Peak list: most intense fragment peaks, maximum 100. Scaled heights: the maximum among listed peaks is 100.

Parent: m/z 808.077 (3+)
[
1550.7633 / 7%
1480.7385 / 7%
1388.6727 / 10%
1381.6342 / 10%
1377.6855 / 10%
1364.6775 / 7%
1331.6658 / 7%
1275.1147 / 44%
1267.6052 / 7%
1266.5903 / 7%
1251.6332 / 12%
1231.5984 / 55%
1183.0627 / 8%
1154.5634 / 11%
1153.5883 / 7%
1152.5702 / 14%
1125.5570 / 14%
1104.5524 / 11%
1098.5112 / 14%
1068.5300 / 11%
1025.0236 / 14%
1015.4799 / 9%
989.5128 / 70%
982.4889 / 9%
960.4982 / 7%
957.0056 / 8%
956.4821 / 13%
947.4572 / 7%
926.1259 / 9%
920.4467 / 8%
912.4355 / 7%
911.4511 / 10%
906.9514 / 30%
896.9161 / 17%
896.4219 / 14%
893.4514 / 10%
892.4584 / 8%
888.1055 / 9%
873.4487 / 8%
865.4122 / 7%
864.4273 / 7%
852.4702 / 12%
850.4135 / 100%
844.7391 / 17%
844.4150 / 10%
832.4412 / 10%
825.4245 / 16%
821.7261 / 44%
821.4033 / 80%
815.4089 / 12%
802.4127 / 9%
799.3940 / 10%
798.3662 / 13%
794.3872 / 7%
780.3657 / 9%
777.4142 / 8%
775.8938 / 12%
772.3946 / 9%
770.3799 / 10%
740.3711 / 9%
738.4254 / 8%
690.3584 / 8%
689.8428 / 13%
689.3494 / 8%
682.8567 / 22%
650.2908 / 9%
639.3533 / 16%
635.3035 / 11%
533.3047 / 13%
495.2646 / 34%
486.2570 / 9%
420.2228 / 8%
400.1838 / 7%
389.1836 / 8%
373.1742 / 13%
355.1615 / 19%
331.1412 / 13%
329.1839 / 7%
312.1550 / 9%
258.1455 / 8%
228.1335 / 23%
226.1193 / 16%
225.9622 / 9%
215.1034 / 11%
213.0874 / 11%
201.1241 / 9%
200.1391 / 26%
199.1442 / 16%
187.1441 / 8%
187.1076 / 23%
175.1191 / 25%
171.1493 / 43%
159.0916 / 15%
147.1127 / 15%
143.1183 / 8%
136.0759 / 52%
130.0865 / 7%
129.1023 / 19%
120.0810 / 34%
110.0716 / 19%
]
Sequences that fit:
1) SGWVTQIATTPQYPDMILSASR 0.90
Modified residues: none
Formula: C107H168N28O34S
Monoisotopic mass: 2421.1998 Da
Share of listed intensity explained: 23%
Bonds covered: 9 of 21
Precursor neutral mass: 2421.209 Da
Peptide ends: one end was not made by the enzyme
Order not shown by the fragments: S1-W3, V4-I7, A8-T10, P11-Q12, D15-I17, S19-S21
Ions assigned:
imm. Y	136.08
imm. W	159.09
y1+	175.12
y5-H2O++	258.15
VTQ internal	329.18
b3+	331.14
PQY internal	389.18
y4+	420.22
y9-H2O++	486.26
y9++	495.26
y5+	533.30
y12++	689.35
b7+	772.39
parent-NH3+++	802.41
b8-H2O+	825.42
y16-H2O++	873.45
y8+	892.46
y9+	989.51
b11-NH3+	1125.56
y10+	1152.57
y12+	1377.69

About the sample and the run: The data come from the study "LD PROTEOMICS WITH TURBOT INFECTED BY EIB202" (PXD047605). Organism(s): Scophthalmus maximus. Recorded for this sample: material: liver lipid droplets; time: 48 hours post-injection; treatment: PBS injection (control). Digestion of the proteins employed trypsin. Run on Q Exactive HF, fragmented with HCD.